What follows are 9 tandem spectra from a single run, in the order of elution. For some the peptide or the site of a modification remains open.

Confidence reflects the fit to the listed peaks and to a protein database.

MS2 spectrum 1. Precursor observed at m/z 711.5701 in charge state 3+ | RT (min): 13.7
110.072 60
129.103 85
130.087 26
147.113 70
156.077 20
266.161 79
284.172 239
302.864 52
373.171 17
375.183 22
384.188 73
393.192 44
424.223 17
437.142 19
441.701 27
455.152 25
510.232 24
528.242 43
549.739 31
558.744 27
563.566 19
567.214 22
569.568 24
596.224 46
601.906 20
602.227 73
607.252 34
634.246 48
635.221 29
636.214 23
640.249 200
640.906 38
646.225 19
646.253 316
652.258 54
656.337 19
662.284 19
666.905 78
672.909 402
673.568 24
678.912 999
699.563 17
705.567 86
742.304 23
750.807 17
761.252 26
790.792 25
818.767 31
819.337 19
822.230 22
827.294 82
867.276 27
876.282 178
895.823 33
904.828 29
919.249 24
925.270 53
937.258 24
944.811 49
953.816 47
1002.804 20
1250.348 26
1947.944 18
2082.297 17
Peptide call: DDSHS[Phospho]AEDS[Phospho]EDEKEDHK
Assignment confidence: 60%
Lower-ranked matches: DDS[Phospho]HSAEDS[Phospho]EDEKEDHK 35%
Measured neutral mass: 2131.688 Da
Fragment ions under the best match:
147.113: y1 +K
284.172: y2 +H
528.242: y4 +ED
656.337: y5 +K
393.192: y6++ +E
455.152: b4
822.230: b7 +S[Phospho]AE
937.258: b8 +D
925.270: b15++
129.103: y1-H2O
130.087: y1-NH3
266.161: y2-H2O
510.232: y4-H2O
384.188: y6-H2O++
441.701: y7-H2O++
549.739: y9-H3PO4++
607.252: y10-H3PO4++
790.792: y13-H3PO4++
437.142: b4-H2O
919.249: b8-H2O
1250.348: b11-H3PO4
818.767: b14-H3PO4++
876.282: b15-H3PO4++
944.811: b16-H3PO4++
678.912: parent-H3PO4+++
705.567: parent-H2O+++
373.171: internal-DEK
110.072: imm(H)

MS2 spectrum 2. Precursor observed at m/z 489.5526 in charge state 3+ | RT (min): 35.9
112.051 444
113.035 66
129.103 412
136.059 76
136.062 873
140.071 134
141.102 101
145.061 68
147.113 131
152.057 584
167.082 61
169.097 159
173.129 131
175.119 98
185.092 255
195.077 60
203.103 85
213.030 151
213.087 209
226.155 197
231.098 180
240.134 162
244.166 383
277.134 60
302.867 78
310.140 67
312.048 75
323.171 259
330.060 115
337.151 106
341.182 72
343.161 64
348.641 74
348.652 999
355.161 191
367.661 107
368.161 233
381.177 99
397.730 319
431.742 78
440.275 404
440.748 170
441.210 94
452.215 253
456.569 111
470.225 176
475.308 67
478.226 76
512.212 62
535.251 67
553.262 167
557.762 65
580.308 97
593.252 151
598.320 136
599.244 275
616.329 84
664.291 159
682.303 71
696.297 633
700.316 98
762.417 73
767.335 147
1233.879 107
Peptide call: ETPAATEAPSST[Phospho]PK
Assignment confidence: 70%
Lower-ranked matches: ETPAATEAPSS[Phospho]TPK 25%
Measured neutral mass: 1465.636 Da
Fragment ions under the best match:
147.113: y1 +K
244.166: y2 +P
512.212: y4 +ST[Phospho]
599.244: y5 +S
696.297: y6 +P
348.652: y6++
767.335: y7 +A
231.098: b2 +ET
470.225: b5 +PAA
700.316: b7 +TE
129.103: y1-H2O
226.155: y2-H2O
598.320: y6-H3PO4
213.087: b2-H2O
310.140: b3-H2O
381.177: b4-H2O
452.215: b5-H2O
553.262: b6-H2O
682.303: b7-H2O
203.103: a2
240.134: internal-PAA
341.182: internal-TPAA
343.161: internal-APSS

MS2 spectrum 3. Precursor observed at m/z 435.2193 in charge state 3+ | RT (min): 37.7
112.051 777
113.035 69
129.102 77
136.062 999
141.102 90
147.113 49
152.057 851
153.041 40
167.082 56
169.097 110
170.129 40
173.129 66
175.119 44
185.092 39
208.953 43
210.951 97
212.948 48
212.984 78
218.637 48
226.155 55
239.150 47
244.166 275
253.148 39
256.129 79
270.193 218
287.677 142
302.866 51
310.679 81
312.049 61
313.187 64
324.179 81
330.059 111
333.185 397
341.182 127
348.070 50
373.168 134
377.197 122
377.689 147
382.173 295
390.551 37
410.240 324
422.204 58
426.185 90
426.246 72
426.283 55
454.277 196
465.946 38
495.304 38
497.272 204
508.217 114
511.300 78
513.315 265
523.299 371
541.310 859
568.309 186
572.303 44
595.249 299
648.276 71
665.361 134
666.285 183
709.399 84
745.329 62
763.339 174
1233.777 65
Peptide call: RLPSSPASPS[Phospho]PK
Assignment confidence: 99%
Calculated monoisotopic mass: 1302.6333 Da | Error: +2.1 ppm | Bonds covered: 8 of 11 | Measured neutral mass: 1302.636 Da | Order not shown by the fragments: R1-L2, P3-S4, P9-S10
Fragment ions:
147.113: y1 +K
244.166: y2 +P
508.217: y4 +PS[Phospho]
595.249: y5 +S
666.285: y6 +A
763.339: y7 +P
382.173: y7++
270.193: b2 +RL
454.277: b4 +PS
541.310: b5 +S
709.399: b7 +PA
129.102: y1-H2O
226.155: y2-H2O
313.187: y3-H3PO4
410.240: y4-H3PO4
497.272: y5-H3PO4
568.309: y6-H3PO4
648.276: y6-H2O
665.361: y7-H3PO4
745.329: y7-H2O
333.185: y7-H3PO4++
373.168: y7-H2O++
175.119: b3-H2O++
218.637: b4-H2O++
523.299: b5-H2O
310.679: b6-H2O++
426.283: a4
513.315: a5
141.102: internal-PA-CO
167.082: internal-PS-H2O
169.097: internal-PA
185.092: internal-PS
256.129: internal-SPA

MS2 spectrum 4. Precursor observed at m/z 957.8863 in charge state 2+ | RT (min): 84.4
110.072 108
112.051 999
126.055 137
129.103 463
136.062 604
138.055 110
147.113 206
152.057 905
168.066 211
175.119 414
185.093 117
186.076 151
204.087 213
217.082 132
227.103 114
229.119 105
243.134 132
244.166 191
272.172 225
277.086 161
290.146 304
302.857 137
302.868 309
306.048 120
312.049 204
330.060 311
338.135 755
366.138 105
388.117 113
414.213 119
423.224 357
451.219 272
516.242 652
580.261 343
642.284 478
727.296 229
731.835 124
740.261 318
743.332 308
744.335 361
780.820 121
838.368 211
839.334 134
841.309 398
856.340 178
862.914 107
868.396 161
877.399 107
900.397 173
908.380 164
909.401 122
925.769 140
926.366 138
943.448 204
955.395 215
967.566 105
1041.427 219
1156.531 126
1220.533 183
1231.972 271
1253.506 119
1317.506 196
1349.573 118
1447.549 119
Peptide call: EPELEM[Oxidation]ESLTGS[Phospho]PEDR
Assignment confidence: 99%
Calculated monoisotopic mass: 1913.7602 Da | Error: -1.1 ppm | Bonds covered: 8 of 15 | Measured neutral mass: 1913.758 Da | Order not shown by the fragments: E1-P2, E3-E5, M6-E7, S8-L9, G11-S12, P13-E14
Fragment ions:
175.119: y1 +R
290.146: y2 +D
516.242: y4 +PE
740.261: y6 +GS[Phospho]
841.309: y7 +T
1041.427: y9 +SL
1317.506: y11 +M[Oxidation]E
227.103: b2 +EP
642.284: y6-H3PO4
743.332: y7-H3PO4
943.448: y9-H3PO4
1253.506: y11-CH4SO
338.135: b3-H2O
451.219: b4-H2O
580.261: b5-H2O
727.296: b6-H2O
856.340: b7-H2O

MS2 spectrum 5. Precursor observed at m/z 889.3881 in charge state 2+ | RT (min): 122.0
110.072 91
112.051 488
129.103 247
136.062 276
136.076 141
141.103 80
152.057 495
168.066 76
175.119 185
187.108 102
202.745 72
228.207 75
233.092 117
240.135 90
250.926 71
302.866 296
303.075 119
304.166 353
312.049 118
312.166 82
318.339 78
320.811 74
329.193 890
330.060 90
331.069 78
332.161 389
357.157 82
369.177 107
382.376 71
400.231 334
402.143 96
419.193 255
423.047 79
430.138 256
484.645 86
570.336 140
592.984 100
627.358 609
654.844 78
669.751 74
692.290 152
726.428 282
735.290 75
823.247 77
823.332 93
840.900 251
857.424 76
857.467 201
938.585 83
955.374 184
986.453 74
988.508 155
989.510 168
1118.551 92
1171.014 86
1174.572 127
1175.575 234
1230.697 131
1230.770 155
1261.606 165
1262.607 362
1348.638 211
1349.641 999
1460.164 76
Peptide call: S[Phospho]YVSSGEMMVGGLAPGR
Assignment confidence: 99%
Calculated monoisotopic mass: 1776.7576 Da | Error: +2.3 ppm | Bonds covered: 12 of 16 | Measured neutral mass: 1776.762 Da | Order not shown by the fragments: S1-Y2, G6-E7, G12-L13, P15-G16
Fragment ions:
175.119: y1 +R
329.193: y3 +PG
400.231: y4 +A
570.336: y6 +GL
627.358: y7 +G
726.428: y8 +V
857.467: y9 +M
988.508: y10 +M
1174.572: y12 +GE
1261.606: y13 +S
1348.638: y14 +S
331.069: b2 +S[Phospho]Y
430.138: b3 +V
312.166: y3-NH3
233.092: b2-H3PO4
332.161: b3-H3PO4
419.193: b4-H3PO4
692.290: b7-H3PO4
823.332: b8-H3PO4
303.075: a2
402.143: a3
187.108: internal-VS
136.076: imm(Y)
989.510: y10 M+1

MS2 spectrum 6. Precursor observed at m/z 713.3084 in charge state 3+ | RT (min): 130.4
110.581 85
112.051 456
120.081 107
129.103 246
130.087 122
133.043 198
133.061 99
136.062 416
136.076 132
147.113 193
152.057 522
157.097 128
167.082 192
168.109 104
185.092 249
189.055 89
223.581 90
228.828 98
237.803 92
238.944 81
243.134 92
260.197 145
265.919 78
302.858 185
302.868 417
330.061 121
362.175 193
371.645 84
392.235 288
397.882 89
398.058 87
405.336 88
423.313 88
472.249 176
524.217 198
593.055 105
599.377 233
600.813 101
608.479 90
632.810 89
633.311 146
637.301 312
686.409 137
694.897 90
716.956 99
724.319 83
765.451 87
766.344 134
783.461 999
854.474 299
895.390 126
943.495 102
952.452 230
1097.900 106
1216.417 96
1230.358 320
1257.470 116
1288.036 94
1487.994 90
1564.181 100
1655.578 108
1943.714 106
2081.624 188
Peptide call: S[Phospho]PPEMLEESDC[Carbamidomethyl]PSPLELK
Assignment confidence: 98%
Calculated monoisotopic mass: 2136.8996 Da | Error: +1.7 ppm | Bonds covered: 6 of 17 | Measured neutral mass: 2136.903 Da | Order not shown by the fragments: S1-D10, P14-E16
Fragment ions:
147.113: y1 +K
260.197: y2 +L
599.377: y5 +PLE
686.409: y6 +S
783.461: y7 +P
392.235: y7++
943.495: y8 +C[Carbamidomethyl]
472.249: y8++
129.103: y1-H2O
130.087: y1-NH3
765.451: y7-H2O
167.082: b2-H3PO4
524.217: b5-H3PO4
637.301: b6-H3PO4
766.344: b7-H3PO4
895.390: b8-H3PO4
1257.470: b11-H3PO4
133.043: imm(C(cam))

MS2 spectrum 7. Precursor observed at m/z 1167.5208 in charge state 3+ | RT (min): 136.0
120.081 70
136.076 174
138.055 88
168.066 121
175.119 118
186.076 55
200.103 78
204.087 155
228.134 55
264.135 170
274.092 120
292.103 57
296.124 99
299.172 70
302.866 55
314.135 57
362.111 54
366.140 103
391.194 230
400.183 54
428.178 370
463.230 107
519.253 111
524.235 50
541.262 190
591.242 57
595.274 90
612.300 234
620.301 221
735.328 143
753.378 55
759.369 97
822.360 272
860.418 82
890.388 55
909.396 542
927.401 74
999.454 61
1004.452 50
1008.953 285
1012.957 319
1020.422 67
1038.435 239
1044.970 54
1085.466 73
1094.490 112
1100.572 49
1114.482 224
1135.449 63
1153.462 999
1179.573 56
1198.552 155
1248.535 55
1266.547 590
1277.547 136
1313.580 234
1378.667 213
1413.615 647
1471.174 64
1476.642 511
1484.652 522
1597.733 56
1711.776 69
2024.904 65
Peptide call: AQPPS[Phospho]PPTASALDYPSENLAFIDESSDTQSER
Assignment confidence: 90%
Lower-ranked matches: AQPPSPPT[Phospho]ASALDYPSENLAFIDESSDTQSER 5%
Calculated monoisotopic mass: 3499.5304 Da | Error: +2.9 ppm | Bonds covered: 20 of 31 | Measured neutral mass: 3499.541 Da | Order not shown by the fragments: A1-Q2, P3-A9, S10-A11, P15-E17, S30-E31
Fragment ions under the best match:
175.119: y1 +R
391.194: y3 +SE
519.253: y4 +Q
620.301: y5 +T
735.328: y6 +D
822.360: y7 +S
909.396: y8 +S
1038.435: y9 +E
1153.462: y10 +D
1266.547: y11 +I
1413.615: y12 +F
1484.652: y13 +A
1597.733: y14 +L
1711.776: y15 +N
2024.904: y18 +PSE
1012.957: y18++
1094.490: y19++ +Y
200.103: b2 +AQ
927.401: b9
1085.466: b11 +SA
1198.552: b12 +L
1313.580: b13 +D
1476.642: b14 +Y
1020.422: y9-H2O
1135.449: y10-H2O
1248.535: y11-H2O
1004.452: y18-NH3++
463.230: b5-H3PO4
1100.572: b12-H3PO4
1378.667: b14-H3PO4
228.134: internal-NL
296.124: internal-PSE-H2O
299.172: internal-NLA
314.135: internal-PSE
362.111: internal-PPS[Phospho]
428.178: internal-PSEN
541.262: internal-PSENL
612.300: internal-PSENLA
120.081: imm(F)
136.076: imm(Y)

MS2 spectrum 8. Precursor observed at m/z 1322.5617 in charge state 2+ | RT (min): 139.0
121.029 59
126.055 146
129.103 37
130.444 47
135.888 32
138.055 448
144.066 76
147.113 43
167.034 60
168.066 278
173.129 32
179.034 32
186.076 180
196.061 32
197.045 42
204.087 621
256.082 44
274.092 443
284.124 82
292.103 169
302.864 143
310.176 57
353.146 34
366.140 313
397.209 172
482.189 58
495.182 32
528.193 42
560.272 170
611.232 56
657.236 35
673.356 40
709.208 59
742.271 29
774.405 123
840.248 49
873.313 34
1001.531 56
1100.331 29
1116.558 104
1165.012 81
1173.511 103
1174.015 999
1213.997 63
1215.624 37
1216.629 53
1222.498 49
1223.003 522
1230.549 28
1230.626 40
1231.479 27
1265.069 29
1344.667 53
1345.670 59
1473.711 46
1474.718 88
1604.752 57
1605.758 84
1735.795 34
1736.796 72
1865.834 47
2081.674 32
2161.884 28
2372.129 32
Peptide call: SLPGES[Phospho]EEMMEEVDQVTLYSYK
Assignment confidence: 95%
Calculated monoisotopic mass: 2643.1009 Da | Error: +3.0 ppm | Bonds covered: 14 of 21 | Measured neutral mass: 2643.109 Da | Order not shown by the fragments: S1-L2, P3-E8, Q15-V16
Fragment ions:
147.113: y1 +K
310.176: y2 +Y
397.209: y3 +S
560.272: y4 +Y
673.356: y5 +L
774.405: y6 +T
1001.531: y8 +QV
1116.558: y9 +D
1215.624: y10 +V
1344.667: y11 +E
1473.711: y12 +E
1604.752: y13 +M
1735.795: y14 +M
1222.498: y20++
129.103: y1-H2O
1173.511: y20-H3PO4++
1213.997: y20-NH3++
173.129: a2
1216.629: y10 M+1
1345.670: y11 M+1
1605.758: y13 M+1

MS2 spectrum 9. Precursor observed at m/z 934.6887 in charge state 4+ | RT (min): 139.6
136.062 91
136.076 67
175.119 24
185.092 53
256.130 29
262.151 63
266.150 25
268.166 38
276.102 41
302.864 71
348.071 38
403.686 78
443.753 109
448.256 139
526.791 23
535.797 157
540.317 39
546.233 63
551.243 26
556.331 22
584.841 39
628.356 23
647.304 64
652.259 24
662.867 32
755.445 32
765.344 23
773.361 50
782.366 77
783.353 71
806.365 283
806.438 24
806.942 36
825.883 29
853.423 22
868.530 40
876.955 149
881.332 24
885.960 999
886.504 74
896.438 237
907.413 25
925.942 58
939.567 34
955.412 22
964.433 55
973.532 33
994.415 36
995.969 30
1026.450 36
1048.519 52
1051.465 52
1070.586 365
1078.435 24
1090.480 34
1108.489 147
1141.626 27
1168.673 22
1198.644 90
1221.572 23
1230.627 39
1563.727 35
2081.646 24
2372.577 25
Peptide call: EGS[Phospho]LGDELLPLGYSEPEQQEGASAGAPSPTLELASR
Assignment confidence: 90%
Calculated monoisotopic mass: 3734.7200 Da | Error: +1.5 ppm | Bonds covered: 10 of 35 | Measured neutral mass: 3734.726 Da | Order not shown by the fragments: E1-L8, P10-E15, P16-A24, P29-A34
Fragment ions:
175.119: y1 +R
262.151: y2 +S
886.504: y8
443.753: y8++
973.532: y9 +S
1070.586: y10 +P
535.797: y10++
1141.626: y11 +A
1198.644: y12 +G
1048.519: y21++
881.332: b8
994.415: b9 +L
526.791: y10-H2O++
783.353: b8-H3PO4
896.438: b9-H3PO4
256.130: internal-APS
268.166: internal-PLG
647.304: internal-PLGYSE
136.076: imm(Y)

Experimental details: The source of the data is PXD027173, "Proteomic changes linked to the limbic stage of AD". The sample material stems from Homo sapiens. Sample details: material: brain tissue, entorhinal cortex; clinical group: Alzheimer's disease (Braak stage III-IV); extract: Fe(III)-IMAC phosphopeptide enrichment. The digestion used trypsin. Instrument: Q Exactive HF; fragmentation: HCD.